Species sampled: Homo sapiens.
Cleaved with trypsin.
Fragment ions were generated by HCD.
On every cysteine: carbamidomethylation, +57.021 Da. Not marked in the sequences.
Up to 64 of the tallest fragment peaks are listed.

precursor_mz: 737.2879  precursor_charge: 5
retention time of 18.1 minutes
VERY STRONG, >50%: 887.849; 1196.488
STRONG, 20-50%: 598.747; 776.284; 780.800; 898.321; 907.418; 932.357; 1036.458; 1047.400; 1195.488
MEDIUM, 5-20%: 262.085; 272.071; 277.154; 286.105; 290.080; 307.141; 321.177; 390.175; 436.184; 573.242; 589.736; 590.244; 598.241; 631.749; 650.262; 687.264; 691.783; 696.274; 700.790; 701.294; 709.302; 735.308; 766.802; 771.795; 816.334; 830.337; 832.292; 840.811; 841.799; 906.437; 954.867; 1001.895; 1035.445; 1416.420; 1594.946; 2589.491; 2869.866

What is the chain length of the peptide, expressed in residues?
Its length is 31 residues.

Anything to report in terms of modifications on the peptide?
No modification to report.

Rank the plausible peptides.
#1 KTCPEGSEASHDTCVDIDECENTDACQHECK [0.99]

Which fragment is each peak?
262.085: int. TC, 272.071: int. EC-H2O, 290.080: int. EC, 307.141: y2, 390.175: b3, 436.184: y3, 573.242: y4, 631.749: y10^2, 650.262: b12^2, 687.264: y11-H2O^2, 691.783: b13-H2O^2, 696.274: y11^2, 700.790: b13^2, 701.294: y5, 771.795: b14-H2O^2, 776.284: y12^2, 780.800: b14^2, 830.337: b15^2, 832.292: y13-NH3^2, 840.811: y13^2, 887.849: b16^2, 898.321: y14^2, 932.357: y7, 954.867: y15^2, 1001.895: b18^2, 1047.400: y8

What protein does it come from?
Hemicentin-1 (HMCN1, Q96RW7), residues 5417 to 5447.

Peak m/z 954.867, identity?
The ion at m/z 954.867 is y15^2, corresponding to the last 15 residues (IDECENTDACQHECK), charge 2+.